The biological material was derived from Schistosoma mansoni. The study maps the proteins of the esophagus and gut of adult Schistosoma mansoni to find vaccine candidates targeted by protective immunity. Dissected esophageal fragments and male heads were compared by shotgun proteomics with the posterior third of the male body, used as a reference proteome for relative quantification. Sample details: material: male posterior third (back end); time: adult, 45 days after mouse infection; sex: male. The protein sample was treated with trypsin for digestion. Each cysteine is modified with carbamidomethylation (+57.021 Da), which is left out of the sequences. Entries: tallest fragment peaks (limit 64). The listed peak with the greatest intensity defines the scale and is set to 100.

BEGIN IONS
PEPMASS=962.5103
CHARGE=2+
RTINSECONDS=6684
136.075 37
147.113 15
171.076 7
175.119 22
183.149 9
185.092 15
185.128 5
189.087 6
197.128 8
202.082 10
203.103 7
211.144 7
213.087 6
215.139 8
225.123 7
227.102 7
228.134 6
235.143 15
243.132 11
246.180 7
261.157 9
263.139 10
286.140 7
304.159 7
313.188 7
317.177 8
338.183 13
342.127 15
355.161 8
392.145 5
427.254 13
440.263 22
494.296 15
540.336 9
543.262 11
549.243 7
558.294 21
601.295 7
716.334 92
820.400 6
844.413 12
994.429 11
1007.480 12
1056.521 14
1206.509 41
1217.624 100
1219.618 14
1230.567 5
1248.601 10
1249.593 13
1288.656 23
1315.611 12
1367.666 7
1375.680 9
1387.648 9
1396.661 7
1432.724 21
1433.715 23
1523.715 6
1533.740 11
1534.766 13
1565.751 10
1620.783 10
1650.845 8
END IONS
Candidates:
1. EEARPVSTNTYFLGIVK (90%)
Modified residues: none; Formula: C87H138N22O27; Error: -2.1 ppm; Measured neutral mass: 1923.006 Da
Identified fragments: 136.08 [imm. Y], 147.11 [y1], 246.18 [y2], 543.26 [b10++], 1230.57 [b11-H2O], 1565.75 [b14]